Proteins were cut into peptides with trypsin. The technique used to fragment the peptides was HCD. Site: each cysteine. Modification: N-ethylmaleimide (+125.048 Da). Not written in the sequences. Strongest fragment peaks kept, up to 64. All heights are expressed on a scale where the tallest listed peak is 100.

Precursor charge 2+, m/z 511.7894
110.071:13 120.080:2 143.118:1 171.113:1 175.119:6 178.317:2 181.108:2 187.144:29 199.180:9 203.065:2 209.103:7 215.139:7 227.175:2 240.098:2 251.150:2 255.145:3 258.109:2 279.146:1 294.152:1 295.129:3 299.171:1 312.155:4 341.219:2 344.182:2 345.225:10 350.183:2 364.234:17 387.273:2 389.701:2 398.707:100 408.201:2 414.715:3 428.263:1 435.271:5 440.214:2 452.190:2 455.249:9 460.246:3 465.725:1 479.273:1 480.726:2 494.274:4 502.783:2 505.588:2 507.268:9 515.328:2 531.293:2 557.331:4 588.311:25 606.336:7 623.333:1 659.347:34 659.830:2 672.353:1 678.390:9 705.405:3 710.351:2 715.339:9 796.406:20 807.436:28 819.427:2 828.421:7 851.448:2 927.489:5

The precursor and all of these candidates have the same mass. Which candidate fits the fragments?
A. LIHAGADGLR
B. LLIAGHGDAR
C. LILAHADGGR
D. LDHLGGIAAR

A
Matching b and y ions: 11 for A, 5 for B, 5 for C and 2 for D.

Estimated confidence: 99%
Fragment assignments:
175.119: y1
345.225: y3
531.293: y5
588.311: y6
659.347: y7
796.406: y8
398.707: y8²⁺
455.249: y9²⁺
227.175: b2
364.234: b3
435.271: b4
389.701: y8-H2O²⁺
199.180: a2
502.783: parent-H2O²⁺
143.118: int GL-CO
171.113: int GL
181.108: int HA-CO
209.103: int HA
251.150: int IH
110.071: imm(H)